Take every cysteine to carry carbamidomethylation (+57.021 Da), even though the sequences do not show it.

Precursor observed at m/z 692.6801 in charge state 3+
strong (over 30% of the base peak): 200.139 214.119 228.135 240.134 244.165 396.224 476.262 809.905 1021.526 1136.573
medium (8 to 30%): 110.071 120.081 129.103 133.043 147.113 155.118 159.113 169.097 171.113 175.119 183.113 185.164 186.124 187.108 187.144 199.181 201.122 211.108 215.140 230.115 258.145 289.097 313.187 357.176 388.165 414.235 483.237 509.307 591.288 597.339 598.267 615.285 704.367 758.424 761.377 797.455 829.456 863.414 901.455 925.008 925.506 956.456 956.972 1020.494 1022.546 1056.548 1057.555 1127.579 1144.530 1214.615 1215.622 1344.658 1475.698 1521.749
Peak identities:
175.119 → y1 +R
476.262 → y4 +GFP
591.288 → y5 +D
704.367 → y6 +L
1136.573 → y10
1521.749 → y13 +PCK
761.377 → y13^2+
809.905 → y14^2+ +P
228.135 → b2 +NL
357.176 → b3 +E
211.108 → b2-17
200.139 → a2
483.237 → internal PPCK
598.267 → internal PPCKN[Deamidated]
120.081 → imm(F)
133.043 → imm(C(cam))
Interpretation: NLETPPCKN[Deamidated]GFLLDGFPR (confidence 0.75); alternatively something else (confidence 0.25)

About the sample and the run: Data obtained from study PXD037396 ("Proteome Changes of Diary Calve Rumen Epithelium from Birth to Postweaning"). The sample was sourced from Bos taurus. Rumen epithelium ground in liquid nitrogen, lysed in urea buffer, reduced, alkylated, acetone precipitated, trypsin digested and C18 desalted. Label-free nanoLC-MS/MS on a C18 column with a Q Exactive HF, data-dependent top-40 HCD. Sample details: strain: Holstein; material: rumen epithelium. The digestion used trypsin. Data were collected with HCD fragmentation on Q Exactive HF.